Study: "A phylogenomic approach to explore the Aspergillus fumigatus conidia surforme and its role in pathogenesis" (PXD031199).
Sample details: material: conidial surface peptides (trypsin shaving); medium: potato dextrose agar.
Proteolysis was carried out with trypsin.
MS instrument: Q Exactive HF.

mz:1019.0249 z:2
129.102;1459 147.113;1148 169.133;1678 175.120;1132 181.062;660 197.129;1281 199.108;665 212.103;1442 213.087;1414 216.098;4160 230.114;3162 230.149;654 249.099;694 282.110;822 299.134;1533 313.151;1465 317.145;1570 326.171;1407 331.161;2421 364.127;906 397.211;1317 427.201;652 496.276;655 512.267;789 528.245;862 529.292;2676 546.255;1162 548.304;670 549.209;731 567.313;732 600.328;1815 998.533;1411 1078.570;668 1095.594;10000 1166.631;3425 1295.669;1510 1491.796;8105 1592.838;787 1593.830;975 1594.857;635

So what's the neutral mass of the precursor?
By the relation M = (m/z − 1.00728) × 2, M is 2036.035 Da.

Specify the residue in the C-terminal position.
R, arginine.

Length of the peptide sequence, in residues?
19 residues.

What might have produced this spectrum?
1. SQTQTPVEAPPTSIAPWAR (99%)

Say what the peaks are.
y1 at 175.120; y4 at 529.292; y5 at 600.328; y9 at 998.533; y10 at 1095.594; y10^2+ at 548.304; y11 at 1166.631; y12 at 1295.669; y14 at 1491.796; y15 at 1592.838; b2 at 216.098; b3 at 317.145; b5 at 546.255; y4-17 at 512.267; y10-17 at 1078.570; b3-18 at 299.134; b4-18 at 427.201; b5-18 at 528.245; PV-28 internal at 169.133; PV internal at 197.129; TP internal at 199.108; QT-18 internal at 212.103; QT internal at 230.114; TQT-18 internal at 313.151; PVE internal at 326.171; TQT internal at 331.161; PVEA internal at 397.211; PPTSI internal at 496.276; PPTSIA internal at 567.313; y15 iso1 at 1593.830